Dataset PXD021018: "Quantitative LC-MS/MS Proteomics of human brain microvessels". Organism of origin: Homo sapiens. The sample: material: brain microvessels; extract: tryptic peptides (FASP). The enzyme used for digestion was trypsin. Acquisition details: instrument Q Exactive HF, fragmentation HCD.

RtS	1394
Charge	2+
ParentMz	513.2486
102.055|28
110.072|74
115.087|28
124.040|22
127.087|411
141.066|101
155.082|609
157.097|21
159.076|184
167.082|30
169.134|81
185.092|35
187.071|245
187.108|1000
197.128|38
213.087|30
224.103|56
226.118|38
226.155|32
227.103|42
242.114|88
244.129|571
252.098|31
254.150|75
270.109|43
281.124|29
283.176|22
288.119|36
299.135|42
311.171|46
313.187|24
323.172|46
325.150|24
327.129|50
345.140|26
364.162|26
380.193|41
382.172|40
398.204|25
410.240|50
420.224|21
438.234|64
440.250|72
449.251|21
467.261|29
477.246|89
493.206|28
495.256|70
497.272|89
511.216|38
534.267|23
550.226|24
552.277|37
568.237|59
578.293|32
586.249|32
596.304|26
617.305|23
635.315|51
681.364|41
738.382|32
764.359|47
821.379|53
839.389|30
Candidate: GETGPSGPVGPA
Reliability: 99%
Mods: none
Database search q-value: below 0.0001
Protein's organism: Homo sapiens
Precursor neutral mass: 1024.483 Da
Cleavage: one end was not made by the enzyme
Interpreted peaks:
mz,ion
187.108,y2
244.129,y3
440.250,y5
497.272,y6
738.382,y9
187.071,b2
288.119,b3
345.140,b4
586.249,b7
839.389,b10
226.118,y3-H2O
270.109,b3-H2O
327.129,b4-H2O
511.216,b6-H2O
568.237,b7-H2O
764.359,b9-H2O
821.379,b10-H2O
159.076,a2
127.087,int(GP-CO)
155.082,int(GP)
157.097,int(VG)
167.082,int(PS-H2O)
169.134,int(PV-CO)
185.092,int(PS)
197.128,int(PV)
224.103,int(GPS-H2O)
242.114,int(GPS)
254.150,int(GPV)
299.135,int(GPSG)
311.171,int(GPVG)
438.234,int(PSGPV)
495.256,int(PSGPVG)
102.055,imm. E